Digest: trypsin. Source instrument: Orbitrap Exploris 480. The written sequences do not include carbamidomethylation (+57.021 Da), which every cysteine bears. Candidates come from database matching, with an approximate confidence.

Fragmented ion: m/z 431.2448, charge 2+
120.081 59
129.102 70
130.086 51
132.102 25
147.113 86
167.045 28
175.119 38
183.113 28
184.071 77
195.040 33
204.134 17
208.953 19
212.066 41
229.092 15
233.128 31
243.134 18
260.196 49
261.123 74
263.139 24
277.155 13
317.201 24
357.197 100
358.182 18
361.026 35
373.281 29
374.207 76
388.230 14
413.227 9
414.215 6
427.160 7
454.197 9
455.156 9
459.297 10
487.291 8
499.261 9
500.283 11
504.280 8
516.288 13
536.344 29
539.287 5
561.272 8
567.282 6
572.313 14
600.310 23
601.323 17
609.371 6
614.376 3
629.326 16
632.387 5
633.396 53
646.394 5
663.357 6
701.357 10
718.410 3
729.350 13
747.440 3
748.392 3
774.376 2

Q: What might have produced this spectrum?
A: NNPYLIK 0.99

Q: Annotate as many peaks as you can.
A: y1-H2O (129.10), y1-NH3 (130.09), y1 (147.11), b2-NH3 (212.07), b2 (229.09), y2 (260.20), y5²⁺ (317.20), y3 (373.28), internal-PYL (374.21), internal-PYLI (487.29), y4 (536.34), y5 (633.40), y6 (747.44)